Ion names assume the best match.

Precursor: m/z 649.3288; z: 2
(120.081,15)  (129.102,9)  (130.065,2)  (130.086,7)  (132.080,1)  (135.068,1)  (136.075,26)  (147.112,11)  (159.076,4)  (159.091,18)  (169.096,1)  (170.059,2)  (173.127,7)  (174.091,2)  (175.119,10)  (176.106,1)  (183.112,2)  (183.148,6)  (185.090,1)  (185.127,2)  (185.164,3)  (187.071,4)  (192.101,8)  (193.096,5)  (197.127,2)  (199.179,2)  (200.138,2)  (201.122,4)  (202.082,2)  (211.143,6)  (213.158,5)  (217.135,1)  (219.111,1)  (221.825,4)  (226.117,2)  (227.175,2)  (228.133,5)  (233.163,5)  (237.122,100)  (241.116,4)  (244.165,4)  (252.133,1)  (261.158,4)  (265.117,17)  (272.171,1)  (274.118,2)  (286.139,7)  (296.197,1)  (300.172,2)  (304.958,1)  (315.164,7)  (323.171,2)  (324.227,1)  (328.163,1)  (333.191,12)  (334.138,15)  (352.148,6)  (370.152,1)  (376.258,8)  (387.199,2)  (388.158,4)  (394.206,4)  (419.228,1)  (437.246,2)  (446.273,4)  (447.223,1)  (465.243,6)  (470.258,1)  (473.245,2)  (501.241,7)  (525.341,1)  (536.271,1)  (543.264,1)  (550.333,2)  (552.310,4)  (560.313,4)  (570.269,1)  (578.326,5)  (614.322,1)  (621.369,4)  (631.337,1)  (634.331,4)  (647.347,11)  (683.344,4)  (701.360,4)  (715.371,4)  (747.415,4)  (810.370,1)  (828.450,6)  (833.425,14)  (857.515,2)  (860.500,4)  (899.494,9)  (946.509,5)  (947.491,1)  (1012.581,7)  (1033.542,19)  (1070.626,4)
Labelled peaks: 129.102 is y1-H2O | 130.086 is y1-NH3 | 136.075 is immonium Y | 147.112 is y1 | 159.091 is immonium W | 173.127 is int SL-CO | 183.112 is int SL-H2O | 200.138 is int NL-CO | 201.122 is int SL | 202.082 is int SN | 228.133 is int NL | 237.122 is a2 | 265.117 is b2 | 274.118 is int WS | 300.172 is int LW | 315.164 is int SNL | 333.191 is y2 | 334.138 is b3-H2O | 352.148 is b3 | 370.152 is int WSN-H2O | 387.199 is int SLW | 388.158 is int WSN | 446.273 is y3 | 447.223 is b4-H2O | 465.243 is y7-NH3++ | 501.241 is int LWSN | 560.313 is y4 | 647.347 is y5 | 833.425 is y6 | 946.509 is y7 | 1033.542 is y8
First choice: TYSLWSNLWK 0.99
PTMs: none | Formula: C63H88N14O16 | Precursor mass error: -5.6 ppm | Share of listed intensity explained: 60% | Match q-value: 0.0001 | Measured neutral mass: 1296.643 Da | Stretches of unproven order: T1-Y2

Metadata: The sample derives from Mus musculus. The sample: material: male germ cells; fraction: fraction 5. Digestion: trypsin. The peptide ions were fragmented by HCD; the mass spectrometer was Q Exactive HF.